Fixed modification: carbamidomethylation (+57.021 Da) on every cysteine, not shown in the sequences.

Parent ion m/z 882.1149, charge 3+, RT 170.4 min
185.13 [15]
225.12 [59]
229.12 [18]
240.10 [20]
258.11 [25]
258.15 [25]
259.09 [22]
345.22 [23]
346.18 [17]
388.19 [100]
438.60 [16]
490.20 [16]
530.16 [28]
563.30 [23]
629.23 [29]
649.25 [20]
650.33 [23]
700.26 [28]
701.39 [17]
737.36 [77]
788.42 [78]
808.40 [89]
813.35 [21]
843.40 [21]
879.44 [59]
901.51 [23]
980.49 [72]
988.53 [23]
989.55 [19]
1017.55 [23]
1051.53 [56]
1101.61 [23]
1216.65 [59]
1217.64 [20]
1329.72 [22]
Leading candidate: ALQQCELVQNMIDLSISNLEGLR (prob. 90%)
Modified residues: only the fixed ones
Chemical formula: C111H190N32O38S2
Theoretical neutral mass: 2643.3360 Da
Mass error: -5.0 ppm
Explained intensity: 25%
Bond coverage: 10 of 22
From protein: Kinase suppressor of Ras 2 (Ksr2, Q3UVC0)
Protein positions: 20-42
Observed mass: 2643.323 Da
Order not shown by the fragments: A1-L2, Q3-L7, V8-M11, N18-E20, G21-R23
Peak assignments: 788.42 [y7], 1216.65 [y11], 345.22 [y3], 901.51 [y8], 1101.61 [y10], 988.53 [y9], 1329.72 [y12], 843.40 [b7], 701.39 [y6], 185.13 [b2]

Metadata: Organism of origin: Mus musculus. Sample details: material: whole brain lysate immunoprecipitate; treatment: control IgG IP; extract: gel plug in-gel tryptic digest. Protease: trypsin. The instrument in this experiment was Q Exactive Plus.